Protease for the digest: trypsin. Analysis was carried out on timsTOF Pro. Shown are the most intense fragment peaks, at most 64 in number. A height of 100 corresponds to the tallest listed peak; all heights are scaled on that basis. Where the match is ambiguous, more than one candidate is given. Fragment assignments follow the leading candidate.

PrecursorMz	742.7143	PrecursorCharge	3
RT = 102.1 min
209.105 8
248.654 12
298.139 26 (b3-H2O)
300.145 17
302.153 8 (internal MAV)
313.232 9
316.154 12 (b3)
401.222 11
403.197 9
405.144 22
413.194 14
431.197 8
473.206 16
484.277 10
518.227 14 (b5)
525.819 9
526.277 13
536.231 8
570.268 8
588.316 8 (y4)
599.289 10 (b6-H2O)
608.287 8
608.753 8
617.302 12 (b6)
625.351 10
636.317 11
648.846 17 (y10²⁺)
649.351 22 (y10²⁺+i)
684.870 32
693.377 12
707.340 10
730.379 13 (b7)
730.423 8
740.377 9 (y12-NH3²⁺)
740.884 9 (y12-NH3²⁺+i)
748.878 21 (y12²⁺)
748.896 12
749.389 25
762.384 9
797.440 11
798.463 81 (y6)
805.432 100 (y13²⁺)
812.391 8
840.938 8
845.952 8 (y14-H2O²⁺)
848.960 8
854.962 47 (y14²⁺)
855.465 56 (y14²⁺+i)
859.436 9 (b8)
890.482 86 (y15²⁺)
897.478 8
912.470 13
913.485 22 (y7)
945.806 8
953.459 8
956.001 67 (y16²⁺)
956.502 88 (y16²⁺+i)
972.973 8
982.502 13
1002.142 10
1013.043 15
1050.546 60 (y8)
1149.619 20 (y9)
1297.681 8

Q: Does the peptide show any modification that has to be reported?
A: No, nothing to report.

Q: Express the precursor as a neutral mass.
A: Mass (neutral) 2225.121 Da, computed as (m/z − 1.00728) × 3.

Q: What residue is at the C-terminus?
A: Arginine, i.e. R.

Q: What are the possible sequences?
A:
  DSLMAVLEAFVHDPLLNWR, confident